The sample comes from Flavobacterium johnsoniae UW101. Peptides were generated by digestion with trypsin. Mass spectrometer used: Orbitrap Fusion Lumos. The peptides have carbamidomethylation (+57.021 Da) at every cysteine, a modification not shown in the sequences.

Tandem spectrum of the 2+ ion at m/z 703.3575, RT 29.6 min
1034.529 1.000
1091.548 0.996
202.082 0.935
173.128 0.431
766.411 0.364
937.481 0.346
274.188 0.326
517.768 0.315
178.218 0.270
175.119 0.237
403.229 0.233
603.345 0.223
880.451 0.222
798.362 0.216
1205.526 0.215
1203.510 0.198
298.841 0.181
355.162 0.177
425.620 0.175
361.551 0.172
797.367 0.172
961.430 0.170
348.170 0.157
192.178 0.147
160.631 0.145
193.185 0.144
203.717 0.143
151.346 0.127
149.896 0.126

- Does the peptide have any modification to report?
  No modification to report.

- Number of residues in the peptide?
  Residues: 13.

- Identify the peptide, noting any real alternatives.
  SNLGPGNYTVEVR
Probability: 99%

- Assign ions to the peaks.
  y1 175.119
b2 202.082
y2 274.188
b4-NH3 355.162
y3 403.229
y9++ 517.768
y5 603.345
y6 766.411
y7 880.451
y8 937.481
y9 1034.529
y10 1091.548

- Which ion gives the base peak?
  That's y9 at m/z 1034.529, in other words the last 9 residues (PGNYTVEVR), charge 1+.